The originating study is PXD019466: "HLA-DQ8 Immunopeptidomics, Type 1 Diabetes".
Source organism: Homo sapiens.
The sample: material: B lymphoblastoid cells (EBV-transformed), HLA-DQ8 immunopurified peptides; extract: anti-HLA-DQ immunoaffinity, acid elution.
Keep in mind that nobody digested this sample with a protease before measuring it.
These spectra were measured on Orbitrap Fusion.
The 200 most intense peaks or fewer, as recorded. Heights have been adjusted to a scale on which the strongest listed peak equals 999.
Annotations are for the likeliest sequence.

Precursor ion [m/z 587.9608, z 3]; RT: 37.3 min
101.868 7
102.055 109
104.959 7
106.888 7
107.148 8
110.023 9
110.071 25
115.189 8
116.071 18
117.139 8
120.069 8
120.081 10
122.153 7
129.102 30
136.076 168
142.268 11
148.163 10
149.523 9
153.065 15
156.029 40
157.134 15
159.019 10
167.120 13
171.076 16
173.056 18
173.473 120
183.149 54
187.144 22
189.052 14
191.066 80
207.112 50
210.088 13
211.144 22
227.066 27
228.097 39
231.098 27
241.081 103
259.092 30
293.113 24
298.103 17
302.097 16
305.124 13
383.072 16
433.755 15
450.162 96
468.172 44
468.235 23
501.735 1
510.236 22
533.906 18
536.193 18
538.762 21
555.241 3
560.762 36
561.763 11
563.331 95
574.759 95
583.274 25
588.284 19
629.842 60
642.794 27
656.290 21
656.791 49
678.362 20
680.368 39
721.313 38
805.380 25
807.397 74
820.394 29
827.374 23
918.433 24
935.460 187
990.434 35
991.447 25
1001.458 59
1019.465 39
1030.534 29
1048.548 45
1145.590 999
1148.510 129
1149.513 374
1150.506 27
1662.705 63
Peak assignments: y(1) +P = 116.071, y(4) +YRK = 563.331, y(5) +D = 678.362, y(6) +E = 807.397, y(7) +Q = 935.460, y(7)^2 = 468.235, y(8) +I = 1048.548, y(9) +P = 1145.590, y(10)^2 +I = 629.842, y(11)^2 +T = 680.368, b(2) +EE = 259.092, y(7)-NH3 = 918.433, y(8)-H2O = 1030.534, b(2)-H2O = 241.081, b(3)-H2O = 298.103, a(1) = 102.055, a(2) = 231.098, internal-IP-CO = 183.149, internal-IP = 211.144, internal-PIQED = 583.274, immonium Y = 136.076
Call: EEGSTIPIQEDYRKP
Assignment confidence: 99%
PTMs: none
Formula: C76H120N20O28
Calculated monoisotopic mass: 1760.8581 Da
Precursor mass error: +1.4 ppm
Bond coverage: 10 of 14
Protein's organism: Homo sapiens